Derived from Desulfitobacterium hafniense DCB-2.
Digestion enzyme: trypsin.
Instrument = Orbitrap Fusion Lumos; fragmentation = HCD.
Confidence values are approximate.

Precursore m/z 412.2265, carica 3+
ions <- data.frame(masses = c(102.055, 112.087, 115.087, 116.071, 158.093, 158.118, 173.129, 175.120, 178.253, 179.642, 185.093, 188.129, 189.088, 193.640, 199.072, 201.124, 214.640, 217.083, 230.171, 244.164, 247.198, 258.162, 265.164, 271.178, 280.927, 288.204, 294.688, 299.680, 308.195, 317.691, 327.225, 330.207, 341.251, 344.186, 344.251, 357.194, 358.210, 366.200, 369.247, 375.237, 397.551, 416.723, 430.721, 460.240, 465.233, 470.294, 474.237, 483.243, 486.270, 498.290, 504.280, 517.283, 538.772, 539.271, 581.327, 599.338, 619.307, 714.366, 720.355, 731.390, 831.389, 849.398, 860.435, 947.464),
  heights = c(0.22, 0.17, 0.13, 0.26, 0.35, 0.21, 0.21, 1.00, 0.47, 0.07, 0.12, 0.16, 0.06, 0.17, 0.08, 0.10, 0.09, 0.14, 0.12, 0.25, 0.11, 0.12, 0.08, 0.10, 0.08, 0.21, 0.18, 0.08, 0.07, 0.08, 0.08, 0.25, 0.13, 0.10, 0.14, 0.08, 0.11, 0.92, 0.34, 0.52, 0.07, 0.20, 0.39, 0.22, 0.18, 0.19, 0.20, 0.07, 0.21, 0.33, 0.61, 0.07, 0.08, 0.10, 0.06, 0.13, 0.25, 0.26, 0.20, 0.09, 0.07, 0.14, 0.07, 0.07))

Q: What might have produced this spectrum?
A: (tmt)-RETDESLR (confident, 99%)

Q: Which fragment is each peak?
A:
ion	m/z
y1	175.120
y2	288.204
y3	375.237
y4	504.280
y5	619.307
y6	720.355
y7	849.398
b1^2	193.640
b2^2	258.162
b4	731.390
b4^2	366.200
b5	860.435
b5^2	430.721
b6	947.464
b6^2	474.237
y1-NH3	158.093
y2-NH3	271.178
y3-NH3	358.210
y4-H2O	486.270
y7-H2O	831.389
b2-NH3	498.290
b3-NH3	599.338
b3-H2O^2	299.680
b4-NH3	714.366
b4-H2O^2	357.194
b6-H2O^2	465.233
int. SL-CO	173.129
int. TD-CO	189.088
int. TD-H2O	199.072
int. SL	201.124
int. TD	217.083
immonium E	102.055
immonium R-NH3	112.087
whole tag	230.171

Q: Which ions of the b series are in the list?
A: b1, b2, b4, b5 and b6.